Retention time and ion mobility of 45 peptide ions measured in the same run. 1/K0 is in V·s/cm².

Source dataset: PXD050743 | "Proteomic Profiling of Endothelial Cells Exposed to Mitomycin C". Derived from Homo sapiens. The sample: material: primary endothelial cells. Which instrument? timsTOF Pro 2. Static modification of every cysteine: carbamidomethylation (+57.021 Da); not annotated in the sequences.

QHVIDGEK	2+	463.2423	6.0	0.808
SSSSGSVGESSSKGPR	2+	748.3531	5.6	1.075
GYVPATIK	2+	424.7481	17.8	0.781
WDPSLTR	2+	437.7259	19.8	0.772
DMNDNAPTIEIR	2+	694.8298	26.8	0.909
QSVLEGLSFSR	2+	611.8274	39.9	0.901
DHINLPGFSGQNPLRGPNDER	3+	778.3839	37.1	0.885
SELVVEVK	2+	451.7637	21.5	0.791
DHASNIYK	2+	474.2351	6.7	0.806
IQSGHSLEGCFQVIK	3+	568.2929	29.1	0.810
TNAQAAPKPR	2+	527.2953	5.6	0.884
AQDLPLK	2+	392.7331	15.5	0.760
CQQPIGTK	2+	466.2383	7.0	0.797
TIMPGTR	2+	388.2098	12.0	0.734
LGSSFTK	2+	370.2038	10.3	0.714
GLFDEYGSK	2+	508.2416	25.7	0.812
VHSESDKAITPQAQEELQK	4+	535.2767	12.6	0.847
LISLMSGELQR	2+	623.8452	38.7	0.912
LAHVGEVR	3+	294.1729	8.7	0.683
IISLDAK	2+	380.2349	18.8	0.738
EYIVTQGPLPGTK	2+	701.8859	28.8	0.971
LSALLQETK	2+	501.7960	21.8	0.827
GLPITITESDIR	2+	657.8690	40.4	0.942
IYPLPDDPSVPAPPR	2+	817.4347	38.9	1.040
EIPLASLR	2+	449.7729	31.7	0.796
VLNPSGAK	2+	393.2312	7.9	0.731
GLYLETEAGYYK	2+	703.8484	31.6	0.975
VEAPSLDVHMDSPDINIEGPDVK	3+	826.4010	45.6	0.915
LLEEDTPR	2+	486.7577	13.0	0.834
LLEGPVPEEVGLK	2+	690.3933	38.2	0.961
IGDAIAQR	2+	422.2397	10.3	0.766
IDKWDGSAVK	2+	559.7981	12.0	0.867
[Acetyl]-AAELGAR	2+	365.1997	6.9	0.719
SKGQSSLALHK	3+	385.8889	7.1	0.720
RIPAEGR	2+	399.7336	6.0	0.771
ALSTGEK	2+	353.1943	5.4	0.699
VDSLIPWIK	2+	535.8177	54.1	0.853
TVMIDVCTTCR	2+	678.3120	25.3	0.938
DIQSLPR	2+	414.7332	15.4	0.758
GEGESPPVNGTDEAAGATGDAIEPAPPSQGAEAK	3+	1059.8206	24.1	1.051
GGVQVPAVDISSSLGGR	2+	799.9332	40.6	1.053
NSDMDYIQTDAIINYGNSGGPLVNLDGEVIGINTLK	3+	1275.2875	60.8	1.126
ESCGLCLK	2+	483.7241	15.6	0.820
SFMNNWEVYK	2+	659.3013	39.1	0.926
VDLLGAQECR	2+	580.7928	22.1	0.877